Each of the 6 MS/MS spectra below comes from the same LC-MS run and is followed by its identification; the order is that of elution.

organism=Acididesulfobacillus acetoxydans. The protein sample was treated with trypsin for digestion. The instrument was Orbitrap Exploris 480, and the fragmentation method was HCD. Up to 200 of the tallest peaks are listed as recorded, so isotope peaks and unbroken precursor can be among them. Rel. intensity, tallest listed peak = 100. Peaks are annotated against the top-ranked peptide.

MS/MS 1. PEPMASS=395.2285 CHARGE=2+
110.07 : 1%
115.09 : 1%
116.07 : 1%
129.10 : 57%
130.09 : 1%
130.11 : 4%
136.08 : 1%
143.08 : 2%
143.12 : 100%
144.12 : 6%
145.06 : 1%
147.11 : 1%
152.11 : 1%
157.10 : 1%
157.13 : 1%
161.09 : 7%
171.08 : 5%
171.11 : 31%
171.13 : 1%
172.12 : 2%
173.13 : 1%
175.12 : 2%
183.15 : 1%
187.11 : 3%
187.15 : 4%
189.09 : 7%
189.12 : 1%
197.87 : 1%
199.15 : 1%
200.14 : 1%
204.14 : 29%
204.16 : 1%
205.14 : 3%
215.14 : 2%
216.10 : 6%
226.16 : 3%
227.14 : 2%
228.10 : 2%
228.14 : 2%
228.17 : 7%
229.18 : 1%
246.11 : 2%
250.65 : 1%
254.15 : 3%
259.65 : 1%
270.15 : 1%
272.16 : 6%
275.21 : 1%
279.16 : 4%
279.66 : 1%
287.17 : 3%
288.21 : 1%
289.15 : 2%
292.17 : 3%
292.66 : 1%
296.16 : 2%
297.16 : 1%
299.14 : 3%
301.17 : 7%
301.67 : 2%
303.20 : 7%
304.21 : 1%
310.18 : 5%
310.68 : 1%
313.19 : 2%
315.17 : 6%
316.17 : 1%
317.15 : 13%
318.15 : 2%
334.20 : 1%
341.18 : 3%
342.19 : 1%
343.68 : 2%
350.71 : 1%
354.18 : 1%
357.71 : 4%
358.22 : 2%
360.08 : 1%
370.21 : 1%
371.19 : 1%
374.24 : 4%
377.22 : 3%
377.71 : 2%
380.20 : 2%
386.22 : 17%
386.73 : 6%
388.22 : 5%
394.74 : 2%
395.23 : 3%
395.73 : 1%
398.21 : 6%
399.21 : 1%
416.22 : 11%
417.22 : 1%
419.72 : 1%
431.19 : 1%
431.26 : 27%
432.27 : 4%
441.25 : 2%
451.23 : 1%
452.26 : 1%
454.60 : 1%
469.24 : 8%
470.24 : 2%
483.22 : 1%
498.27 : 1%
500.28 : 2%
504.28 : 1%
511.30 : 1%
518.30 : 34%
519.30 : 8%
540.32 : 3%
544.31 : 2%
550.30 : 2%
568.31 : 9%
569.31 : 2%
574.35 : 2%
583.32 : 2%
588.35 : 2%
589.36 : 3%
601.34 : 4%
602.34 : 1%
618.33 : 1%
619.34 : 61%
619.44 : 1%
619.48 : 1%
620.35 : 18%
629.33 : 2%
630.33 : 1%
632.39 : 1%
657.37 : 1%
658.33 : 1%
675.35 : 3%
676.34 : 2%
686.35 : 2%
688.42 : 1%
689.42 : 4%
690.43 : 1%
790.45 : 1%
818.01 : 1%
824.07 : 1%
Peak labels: 204.14 y2 +KG | 303.20 y3 +V | 374.24 y4 +A | 431.26 y5 +G | 518.30 y6 +S | 259.65 y6++ | 619.34 y7 +T | 310.18 y7++ | 171.11 b2 +GL | 272.16 b3 +T | 416.22 b5 +SG | 357.71 b8++ +AVK | 187.11 y2-NH3 | 500.28 y6-H2O | 250.65 y6-H2O++ | 601.34 y7-H2O | 301.17 y7-H2O++ | 254.15 b3-H2O | 341.18 b4-H2O | 398.21 b5-H2O | 469.24 b6-H2O | 568.31 b7-H2O | 143.12 a2 | 388.22 a5 | 386.22 parent-H2O++ | 145.06 int SG | 161.09 int TS-CO | 171.08 int TS-H2O | 187.15 int LT-CO | 189.09 int TS | 215.14 int LT | 216.10 int SGA | 228.10 int TSG-H2O | 228.14 int GAV | 228.17 int VK | 246.11 int TSG | 315.17 int SGAV | 317.15 int TSGA | 144.12 a2 M+1 | 172.12 b2 M+1 | 205.14 y2 M+1 | 229.18 int VK M+1 | 301.67 y7-H2O++ M+1 | 304.21 y3 M+1 | 310.68 y7++ M+1 | 316.17 int SGAV M+1 | 318.15 int TSGA M+1 | 342.19 b4-H2O M+1 | 358.22 b8++ M+1 | 386.73 parent-H2O++ M+1 | 399.21 b5-H2O M+1 | 417.22 b5 M+1 | 432.27 y5 M+1 | 470.24 b6-H2O M+1 | 519.30 y6 M+1 | 569.31 b7-H2O M+1 | 602.34 y7-H2O M+1 | 620.35 y7 M+1
Top hit: GLTSGAVKG - confident, 99%
Molecular formula: C33H60N10O12

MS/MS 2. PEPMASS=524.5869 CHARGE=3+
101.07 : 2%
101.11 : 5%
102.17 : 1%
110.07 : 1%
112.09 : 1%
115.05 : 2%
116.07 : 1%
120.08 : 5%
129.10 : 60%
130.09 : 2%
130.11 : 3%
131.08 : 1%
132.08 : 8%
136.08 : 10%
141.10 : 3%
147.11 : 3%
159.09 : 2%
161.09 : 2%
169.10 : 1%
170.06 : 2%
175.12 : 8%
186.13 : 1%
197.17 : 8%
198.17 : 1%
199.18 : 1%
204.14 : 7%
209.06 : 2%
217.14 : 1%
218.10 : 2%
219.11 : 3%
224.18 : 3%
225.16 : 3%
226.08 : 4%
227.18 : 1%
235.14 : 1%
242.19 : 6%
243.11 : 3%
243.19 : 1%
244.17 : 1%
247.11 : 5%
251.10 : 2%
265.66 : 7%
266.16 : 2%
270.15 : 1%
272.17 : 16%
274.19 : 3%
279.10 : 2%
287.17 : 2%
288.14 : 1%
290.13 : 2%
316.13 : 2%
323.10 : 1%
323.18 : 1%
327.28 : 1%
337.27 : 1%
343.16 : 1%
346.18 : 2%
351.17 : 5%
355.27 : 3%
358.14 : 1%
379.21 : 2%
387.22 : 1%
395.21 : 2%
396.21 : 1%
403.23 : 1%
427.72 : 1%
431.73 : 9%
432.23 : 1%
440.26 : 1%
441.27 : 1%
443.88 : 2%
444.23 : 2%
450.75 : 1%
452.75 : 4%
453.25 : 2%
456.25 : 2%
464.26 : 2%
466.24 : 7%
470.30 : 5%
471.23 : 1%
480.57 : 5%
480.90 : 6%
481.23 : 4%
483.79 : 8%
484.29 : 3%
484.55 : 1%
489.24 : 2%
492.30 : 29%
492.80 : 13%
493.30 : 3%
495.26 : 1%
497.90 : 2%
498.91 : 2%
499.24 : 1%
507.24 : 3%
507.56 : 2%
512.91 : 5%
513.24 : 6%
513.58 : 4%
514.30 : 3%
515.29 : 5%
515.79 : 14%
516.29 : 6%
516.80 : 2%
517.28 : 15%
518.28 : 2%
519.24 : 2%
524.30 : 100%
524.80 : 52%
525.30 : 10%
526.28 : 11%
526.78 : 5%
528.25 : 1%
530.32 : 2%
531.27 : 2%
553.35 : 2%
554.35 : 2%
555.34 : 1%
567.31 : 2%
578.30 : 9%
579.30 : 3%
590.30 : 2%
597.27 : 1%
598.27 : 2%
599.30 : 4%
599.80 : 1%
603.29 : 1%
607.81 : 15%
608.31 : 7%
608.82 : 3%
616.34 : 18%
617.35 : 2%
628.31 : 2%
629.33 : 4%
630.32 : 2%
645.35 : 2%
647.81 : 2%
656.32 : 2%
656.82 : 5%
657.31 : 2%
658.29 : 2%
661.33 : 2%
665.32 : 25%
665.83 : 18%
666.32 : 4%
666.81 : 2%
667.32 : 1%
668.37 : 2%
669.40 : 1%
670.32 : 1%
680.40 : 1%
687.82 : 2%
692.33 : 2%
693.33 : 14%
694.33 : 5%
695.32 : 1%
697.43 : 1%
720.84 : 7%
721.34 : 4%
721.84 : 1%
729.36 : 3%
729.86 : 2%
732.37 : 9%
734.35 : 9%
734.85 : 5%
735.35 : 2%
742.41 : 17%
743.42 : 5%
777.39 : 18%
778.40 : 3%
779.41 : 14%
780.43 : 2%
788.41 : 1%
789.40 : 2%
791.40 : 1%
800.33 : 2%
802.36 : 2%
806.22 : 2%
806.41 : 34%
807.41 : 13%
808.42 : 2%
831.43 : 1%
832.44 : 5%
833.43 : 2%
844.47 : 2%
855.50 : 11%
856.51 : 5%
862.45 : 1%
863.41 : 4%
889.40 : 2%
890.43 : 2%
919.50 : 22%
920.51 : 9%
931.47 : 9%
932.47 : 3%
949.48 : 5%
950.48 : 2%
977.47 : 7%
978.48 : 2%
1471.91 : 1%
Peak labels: 175.12 y1 +R | 530.32 y5 | 265.66 y5++ | 645.35 y6 +D | 323.18 y6++ | 387.22 y7++ +K | 452.75 y8++ +M | 526.28 y9++ +F | 607.81 y10++ +Y | 665.32 y11++ +D | 443.88 y11+++ | 729.36 y12++ +Q | 243.11 b2 +NQ | 358.14 b3 +D | 441.27 y4-H2O | 628.31 y6-NH3 | 444.23 y8-NH3++ | 517.28 y9-H2O++ | 599.30 y10-NH3++ | 656.32 y11-H2O++ | 656.82 y11-NH3++ | 720.84 y12-NH3++ | 226.08 b2-NH3 | 101.07 immonium Q | 101.11 immonium K | 112.09 immonium R-NH3 | 120.08 immonium F | 136.08 immonium Y | 266.16 y5++ M+1 | 453.25 y8++ M+1 | 526.78 y9++ M+1 | 608.31 y10++ M+1 | 608.82 y10++ M+2 | 665.83 y11++ M+1 | 666.32 y11++ M+2 | 721.34 y12-NH3++ M+1 | 729.86 y12++ M+1
Top hit: NQDYFMKDAAGRR - confident, 99%
Molecular formula: C66H102N22O21S
Probable co-eluting peptide: KLIDNLM[Oxidation]GK/2 at m/z 524.30, with 147.11 y1 | 204.14 y2 | 242.19 b2 | 351.17 y3 | 355.27 b3 | 464.26 y4 | 470.30 b4 | 578.30 y5 | 693.33 y6 | 806.41 y7 | 919.50 y8

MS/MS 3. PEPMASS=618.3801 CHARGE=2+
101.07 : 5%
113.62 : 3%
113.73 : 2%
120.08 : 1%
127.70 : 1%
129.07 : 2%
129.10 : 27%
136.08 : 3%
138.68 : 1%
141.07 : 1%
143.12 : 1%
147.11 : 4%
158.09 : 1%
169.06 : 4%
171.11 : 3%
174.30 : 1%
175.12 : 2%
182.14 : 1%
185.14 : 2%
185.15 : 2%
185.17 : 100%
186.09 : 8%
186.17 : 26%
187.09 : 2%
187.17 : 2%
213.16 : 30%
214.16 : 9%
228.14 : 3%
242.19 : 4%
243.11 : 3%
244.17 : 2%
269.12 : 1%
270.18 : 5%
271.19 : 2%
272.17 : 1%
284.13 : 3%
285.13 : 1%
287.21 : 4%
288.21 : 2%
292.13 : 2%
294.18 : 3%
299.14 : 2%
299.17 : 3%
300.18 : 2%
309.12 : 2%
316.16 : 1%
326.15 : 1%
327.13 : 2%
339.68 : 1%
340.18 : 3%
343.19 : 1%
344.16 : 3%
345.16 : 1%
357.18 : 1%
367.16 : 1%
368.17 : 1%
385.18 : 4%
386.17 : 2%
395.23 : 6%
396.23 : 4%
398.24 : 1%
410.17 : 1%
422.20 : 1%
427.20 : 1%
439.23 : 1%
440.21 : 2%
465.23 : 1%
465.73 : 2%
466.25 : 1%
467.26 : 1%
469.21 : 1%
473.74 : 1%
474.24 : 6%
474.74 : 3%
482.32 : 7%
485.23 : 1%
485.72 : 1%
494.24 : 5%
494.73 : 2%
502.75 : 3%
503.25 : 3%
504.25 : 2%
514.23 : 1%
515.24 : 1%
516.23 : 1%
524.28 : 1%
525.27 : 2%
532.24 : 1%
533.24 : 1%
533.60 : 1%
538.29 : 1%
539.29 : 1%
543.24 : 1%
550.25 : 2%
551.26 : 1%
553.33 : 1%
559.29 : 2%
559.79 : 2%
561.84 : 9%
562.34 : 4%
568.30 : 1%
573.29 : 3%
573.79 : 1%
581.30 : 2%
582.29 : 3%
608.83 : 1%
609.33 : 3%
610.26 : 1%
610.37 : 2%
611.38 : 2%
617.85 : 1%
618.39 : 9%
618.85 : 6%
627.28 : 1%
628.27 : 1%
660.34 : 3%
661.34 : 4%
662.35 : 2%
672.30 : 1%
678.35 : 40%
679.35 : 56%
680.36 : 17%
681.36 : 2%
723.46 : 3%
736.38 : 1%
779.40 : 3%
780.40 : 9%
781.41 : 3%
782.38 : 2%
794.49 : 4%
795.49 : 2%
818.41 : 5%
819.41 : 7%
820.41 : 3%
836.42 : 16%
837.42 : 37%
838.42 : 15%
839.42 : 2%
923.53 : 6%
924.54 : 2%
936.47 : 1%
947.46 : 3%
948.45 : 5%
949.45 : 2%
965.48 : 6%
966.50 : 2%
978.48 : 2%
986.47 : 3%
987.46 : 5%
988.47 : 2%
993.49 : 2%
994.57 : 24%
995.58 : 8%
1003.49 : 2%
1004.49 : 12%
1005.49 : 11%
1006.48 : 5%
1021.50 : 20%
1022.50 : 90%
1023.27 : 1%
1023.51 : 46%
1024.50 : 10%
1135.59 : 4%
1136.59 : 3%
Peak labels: 175.12 y1 +R | 272.17 y2 +P | 482.32 y4 +PL | 610.37 y5 +Q | 723.46 y6 +L | 794.49 y7 +A | 923.53 y8 +E | 994.57 y9 +A | 561.84 y10++ +K | 242.19 b2 +IK | 158.09 y1-NH3 | 101.07 immonium Q | 562.34 y10++ M+1 | 611.38 y5 M+1 | 795.49 y7 M+1 | 924.54 y8 M+1 | 995.58 y9 M+1
Top hit: IKAEALQPLPR - fairly confident, 90%
Molecular formula: C56H98N16O15
Probable co-eluting peptide: VIGQGTPGETFK/2 at m/z 617.33, with 147.11 y1 | 213.16 b2 | 270.18 b3 | 294.18 y2 | 395.23 y3 | 524.28 y4 | 581.30 y5 | 678.35 y6 | 779.40 y7 | 836.42 y8 | 1021.50 y10

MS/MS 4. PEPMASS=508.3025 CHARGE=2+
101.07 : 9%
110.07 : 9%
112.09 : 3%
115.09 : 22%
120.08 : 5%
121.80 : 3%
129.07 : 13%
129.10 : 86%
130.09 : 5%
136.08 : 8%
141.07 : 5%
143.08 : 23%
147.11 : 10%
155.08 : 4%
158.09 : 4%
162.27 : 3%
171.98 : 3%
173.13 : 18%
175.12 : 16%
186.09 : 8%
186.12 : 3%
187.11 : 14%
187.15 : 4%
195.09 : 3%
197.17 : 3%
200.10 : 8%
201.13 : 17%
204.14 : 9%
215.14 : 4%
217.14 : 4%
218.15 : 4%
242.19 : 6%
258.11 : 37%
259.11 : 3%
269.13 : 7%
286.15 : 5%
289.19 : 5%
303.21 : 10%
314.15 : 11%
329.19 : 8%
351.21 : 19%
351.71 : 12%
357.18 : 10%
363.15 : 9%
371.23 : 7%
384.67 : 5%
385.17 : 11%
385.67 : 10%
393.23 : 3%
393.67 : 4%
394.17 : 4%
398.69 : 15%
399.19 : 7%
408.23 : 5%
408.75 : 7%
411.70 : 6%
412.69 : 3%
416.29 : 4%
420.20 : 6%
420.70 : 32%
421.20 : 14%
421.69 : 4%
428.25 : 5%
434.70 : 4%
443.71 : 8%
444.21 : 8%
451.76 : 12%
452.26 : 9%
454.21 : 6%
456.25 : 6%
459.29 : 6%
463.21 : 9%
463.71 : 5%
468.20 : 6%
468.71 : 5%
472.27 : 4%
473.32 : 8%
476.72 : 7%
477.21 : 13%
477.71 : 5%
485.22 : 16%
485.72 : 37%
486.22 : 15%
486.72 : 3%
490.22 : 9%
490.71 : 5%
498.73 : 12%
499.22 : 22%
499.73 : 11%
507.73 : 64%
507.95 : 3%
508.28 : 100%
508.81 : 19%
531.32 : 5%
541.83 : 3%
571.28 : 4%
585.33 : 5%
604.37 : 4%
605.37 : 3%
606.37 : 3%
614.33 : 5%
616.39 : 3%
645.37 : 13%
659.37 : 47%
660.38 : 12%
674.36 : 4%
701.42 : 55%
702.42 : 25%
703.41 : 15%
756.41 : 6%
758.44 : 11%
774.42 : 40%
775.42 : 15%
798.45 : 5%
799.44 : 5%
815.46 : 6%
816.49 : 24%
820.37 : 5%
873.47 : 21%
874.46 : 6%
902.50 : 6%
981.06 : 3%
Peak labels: 147.11 y1 +K | 218.15 y2 +A | 289.19 y3 +A | 459.29 y5 +GL | 645.37 y6 +W | 774.42 y7 +E | 902.50 y8 +K | 451.76 y8++ | 242.19 b2 +LK | 371.23 b3 +E | 614.33 b5 +WG | 798.45 b7 +LA | 129.10 y1-H2O | 130.09 y1-NH3 | 201.13 y2-NH3 | 756.41 y7-H2O | 452.26 y8++ M+1 | 775.42 y7 M+1
Top hit: LKEWGLAAK - fairly confident, 90%
Molecular formula: C48H78N12O12
Probable co-eluting peptide: AADVGADLVGK/2 at m/z 508.28, with 143.08 b2 | 204.14 y2 | 258.11 b3 | 303.21 y3 | 531.32 y5 | 659.37 y7 | 758.44 y8 | 873.47 y9

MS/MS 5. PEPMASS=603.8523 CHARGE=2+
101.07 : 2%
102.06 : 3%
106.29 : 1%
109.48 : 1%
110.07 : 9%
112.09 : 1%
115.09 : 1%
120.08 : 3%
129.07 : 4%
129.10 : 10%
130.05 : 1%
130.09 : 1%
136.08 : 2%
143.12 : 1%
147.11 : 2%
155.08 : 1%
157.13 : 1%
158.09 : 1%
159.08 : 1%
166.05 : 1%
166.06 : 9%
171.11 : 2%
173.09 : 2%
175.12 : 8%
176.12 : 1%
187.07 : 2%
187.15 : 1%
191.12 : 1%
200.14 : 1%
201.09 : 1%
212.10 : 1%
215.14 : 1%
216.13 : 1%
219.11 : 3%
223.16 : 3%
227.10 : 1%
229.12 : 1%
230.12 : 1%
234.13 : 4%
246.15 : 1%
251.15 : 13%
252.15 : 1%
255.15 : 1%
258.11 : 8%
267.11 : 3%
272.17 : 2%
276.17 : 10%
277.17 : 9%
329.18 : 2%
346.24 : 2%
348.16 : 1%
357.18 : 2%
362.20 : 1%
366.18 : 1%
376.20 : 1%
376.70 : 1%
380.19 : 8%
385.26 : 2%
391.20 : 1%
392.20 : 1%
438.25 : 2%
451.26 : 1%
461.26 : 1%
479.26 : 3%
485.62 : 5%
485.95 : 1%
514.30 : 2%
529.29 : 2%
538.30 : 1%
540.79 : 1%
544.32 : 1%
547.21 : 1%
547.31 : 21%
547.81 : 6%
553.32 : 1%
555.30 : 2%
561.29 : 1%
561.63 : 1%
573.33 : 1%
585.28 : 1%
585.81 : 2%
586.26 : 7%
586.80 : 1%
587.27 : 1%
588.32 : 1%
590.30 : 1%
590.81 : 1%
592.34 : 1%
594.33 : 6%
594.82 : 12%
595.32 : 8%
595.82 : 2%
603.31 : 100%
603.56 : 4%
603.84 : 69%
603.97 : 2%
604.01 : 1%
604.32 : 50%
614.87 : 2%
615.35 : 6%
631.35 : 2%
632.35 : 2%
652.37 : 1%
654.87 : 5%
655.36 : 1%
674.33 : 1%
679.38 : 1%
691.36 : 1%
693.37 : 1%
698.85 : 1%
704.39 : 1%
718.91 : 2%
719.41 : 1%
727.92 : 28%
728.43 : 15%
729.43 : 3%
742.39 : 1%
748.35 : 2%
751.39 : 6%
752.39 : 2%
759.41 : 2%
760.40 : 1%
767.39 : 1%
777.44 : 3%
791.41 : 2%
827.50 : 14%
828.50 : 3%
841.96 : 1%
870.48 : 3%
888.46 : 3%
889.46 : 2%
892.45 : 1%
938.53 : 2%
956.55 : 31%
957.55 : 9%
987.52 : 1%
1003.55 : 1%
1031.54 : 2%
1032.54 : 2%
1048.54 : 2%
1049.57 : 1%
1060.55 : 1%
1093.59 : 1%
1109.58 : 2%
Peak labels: 175.12 y1 +R | 272.17 y2 +P | 385.26 y3 +I | 514.30 y4 +E | 615.35 y5 +T | 827.50 y7 +VL | 956.55 y8 +E | 1093.59 y9 +H | 547.31 y9++ | 251.15 b2 +IH | 380.19 b3 +E | 479.26 b4 +V | 158.09 y1-NH3 | 255.15 y2-NH3 | 938.53 y8-H2O | 538.30 y9-H2O++ | 461.26 b4-H2O | 223.16 a2 | 366.18 int HEV | 102.06 immonium E | 110.07 immonium H | 112.09 immonium R-NH3 | 176.12 y1 M+1 | 252.15 b2 M+1 | 547.81 y9++ M+1 | 828.50 y7 M+1 | 957.55 y8 M+1
Top hit: IHEVLTEIPR - confident, 99%
Molecular formula: C54H91N15O16

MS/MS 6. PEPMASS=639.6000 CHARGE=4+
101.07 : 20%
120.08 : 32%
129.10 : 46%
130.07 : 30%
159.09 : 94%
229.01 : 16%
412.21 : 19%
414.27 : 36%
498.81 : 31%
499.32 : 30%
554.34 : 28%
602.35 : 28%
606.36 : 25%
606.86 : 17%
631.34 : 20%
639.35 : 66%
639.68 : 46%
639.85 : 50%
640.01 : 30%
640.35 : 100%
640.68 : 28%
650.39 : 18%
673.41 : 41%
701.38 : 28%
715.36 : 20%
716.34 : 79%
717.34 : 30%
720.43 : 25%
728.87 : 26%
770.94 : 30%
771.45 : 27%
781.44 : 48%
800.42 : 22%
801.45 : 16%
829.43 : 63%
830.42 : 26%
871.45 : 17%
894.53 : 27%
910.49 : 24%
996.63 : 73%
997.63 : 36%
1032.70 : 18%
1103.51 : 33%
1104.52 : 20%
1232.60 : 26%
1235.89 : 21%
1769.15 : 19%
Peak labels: 673.41 y6 | 996.63 y9 +PIL | 498.81 y9++ | 606.36 y11++ +SQ | 720.43 y13++ +DL | 770.94 y14++ +T | 716.34 b6 | 829.43 b7 +I | 554.34 y10-NH3++ | 101.07 immonium Q | 120.08 immonium F | 159.09 immonium W | 499.32 y9++ M+1 | 717.34 b6 M+1 | 771.45 y14++ M+1 | 997.63 y9 M+1
Top hit: ERPFGEIWTDLSQPILAGLKER - fairly confident, 90%
Molecular formula: C116H183N31O34